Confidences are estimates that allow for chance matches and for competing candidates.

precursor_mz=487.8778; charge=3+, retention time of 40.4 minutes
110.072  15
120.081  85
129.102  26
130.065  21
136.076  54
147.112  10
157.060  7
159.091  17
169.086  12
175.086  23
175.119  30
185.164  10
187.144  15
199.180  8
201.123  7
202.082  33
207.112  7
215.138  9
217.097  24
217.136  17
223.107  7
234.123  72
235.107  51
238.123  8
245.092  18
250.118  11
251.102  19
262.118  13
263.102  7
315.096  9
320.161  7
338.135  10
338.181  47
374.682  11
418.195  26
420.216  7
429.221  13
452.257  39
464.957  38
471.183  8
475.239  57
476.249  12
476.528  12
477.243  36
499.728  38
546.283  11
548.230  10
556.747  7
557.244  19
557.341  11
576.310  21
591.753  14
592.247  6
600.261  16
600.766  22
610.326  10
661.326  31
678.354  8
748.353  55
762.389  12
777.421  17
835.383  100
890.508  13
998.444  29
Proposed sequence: NFSN[Deamidated]YSSWHYR, 0.70; N[Deamidated]FSNYSSWHYR, 0.25
Organism: Homo sapiens | Neutral mass: 1460.612 Da
Ion assignments under the best match: [(835.383, "y6"), (120.081, "immonium F"), (234.123, "a2"), (475.239, "y3"), (748.353, "y5"), (136.076, "immonium Y"), (235.107, "int FS"), (338.181, "y2"), (499.728, "y7^2"), (661.326, "y4"), (175.119, "y1"), (998.444, "y7"), (418.195, "y6^2"), (217.097, "int FS-H2O"), (600.766, "y9^2"), (557.244, "y8^2"), (251.102, "int YS"), (245.092, "b2-NH3"), (159.091, "immonium W"), (110.072, "immonium H"), (591.753, "y9-H2O^2"), (262.118, "b2"), (374.682, "y5^2"), (548.230, "y8-H2O^2"), (338.135, "int YSS"), (238.123, "y3^2"), (223.107, "int YS-CO"), (207.112, "int FS-CO"), (592.247, "y9-NH3^2")]

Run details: The biological source of the sample is Homo sapiens. Digestion: trypsin. The technique used to fragment the peptides was HCD.